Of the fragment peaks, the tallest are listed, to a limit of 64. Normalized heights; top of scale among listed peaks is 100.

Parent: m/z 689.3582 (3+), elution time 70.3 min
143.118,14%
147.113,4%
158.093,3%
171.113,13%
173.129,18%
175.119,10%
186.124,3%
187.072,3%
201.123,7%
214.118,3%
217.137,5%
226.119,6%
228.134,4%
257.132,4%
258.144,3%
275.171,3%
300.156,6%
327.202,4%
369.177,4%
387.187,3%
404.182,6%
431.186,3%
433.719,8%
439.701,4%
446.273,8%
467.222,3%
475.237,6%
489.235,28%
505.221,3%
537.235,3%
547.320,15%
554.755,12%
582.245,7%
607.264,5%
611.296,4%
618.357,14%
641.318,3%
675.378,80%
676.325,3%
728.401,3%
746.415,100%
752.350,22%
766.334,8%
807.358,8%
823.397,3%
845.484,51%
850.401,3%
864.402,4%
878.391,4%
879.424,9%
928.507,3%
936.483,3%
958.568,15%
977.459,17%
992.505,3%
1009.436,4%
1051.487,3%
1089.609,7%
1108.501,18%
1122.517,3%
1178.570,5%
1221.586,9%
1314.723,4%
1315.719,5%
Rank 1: VAMANHQPQMLVAGATSIAR [99%]
Mods: none
Molecular formula: C87H148N28O26S2
Calculated monoisotopic mass: 2065.0561 Da
Precursor error: -1.6 ppm
Matched intensity: 76%
Measured neutral mass: 2065.053 Da
Stretches of unproven order: V1-A2, M3-Q7, P8-Q9, S17-A19
Explained peaks:
| m/z | ion |
|---|---|
| 175.119 | y(1) |
| 446.273 | y(4) |
| 547.320 | y(5) |
| 618.357 | y(6) |
| 675.378 | y(7) |
| 746.415 | y(8) |
| 845.484 | y(9) |
| 958.568 | y(10) |
| 1089.609 | y(11) |
| 1314.723 | y(13) |
| 171.113 | b(2) |
| 752.350 | b(7) |
| 977.459 | b(9) |
| 489.235 | b(9) 2+ |
| 1108.501 | b(10) |
| 554.755 | b(10) 2+ |
| 1221.586 | b(11) |
| 611.296 | b(11) 2+ |
| 158.093 | y(1)-NH3 |
| 728.401 | y(8)-H2O |
| 607.264 | b(6)-NH3 |
| 143.118 | a(2) |
| 173.129 | internal SI-CO |
| 201.123 | internal SI |
| 226.119 | internal QP |
| 228.134 | internal VAG |
| 1315.719 | y(13) iso1 |

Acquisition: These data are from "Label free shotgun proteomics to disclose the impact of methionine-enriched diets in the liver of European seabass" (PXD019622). Organism: Dicentrarchus labrax. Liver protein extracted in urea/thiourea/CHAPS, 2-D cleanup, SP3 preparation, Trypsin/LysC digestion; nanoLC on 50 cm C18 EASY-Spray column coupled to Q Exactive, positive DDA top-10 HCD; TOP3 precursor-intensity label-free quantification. Sample conditions: material: liver; time: 85 days of feeding. The protease here was trypsin. The spectra were recorded on Q Exactive.